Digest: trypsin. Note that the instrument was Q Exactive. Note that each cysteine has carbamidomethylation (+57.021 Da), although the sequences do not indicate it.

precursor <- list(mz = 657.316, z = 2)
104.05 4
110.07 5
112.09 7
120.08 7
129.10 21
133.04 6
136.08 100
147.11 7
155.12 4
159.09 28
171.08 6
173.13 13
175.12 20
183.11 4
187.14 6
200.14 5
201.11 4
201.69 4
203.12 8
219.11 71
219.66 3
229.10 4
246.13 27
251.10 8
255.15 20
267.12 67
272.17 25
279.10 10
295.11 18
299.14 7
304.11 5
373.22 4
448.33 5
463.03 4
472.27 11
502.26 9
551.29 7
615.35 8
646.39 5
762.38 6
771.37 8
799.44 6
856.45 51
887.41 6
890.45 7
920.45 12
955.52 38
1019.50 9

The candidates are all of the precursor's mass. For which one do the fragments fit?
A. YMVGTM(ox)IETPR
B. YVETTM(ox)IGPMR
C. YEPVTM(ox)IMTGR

A: YMVGTM(ox)IETPR. In terms of matched b and y ions, the counts are 9 for A, 1 for B and 1 for C.

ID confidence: 99%
Annotation: immonium M = 104.05; immonium Y = 136.08; y1 = 175.12; y2-NH3 = 255.15; a2 = 267.12; y2 = 272.17; b2 = 295.11; y3 = 373.22; y4 = 502.26; y5 = 615.35; y6 = 762.38; y8-CH4SO = 856.45; y8 = 920.45; y9-CH4SO = 955.52; y9 = 1019.50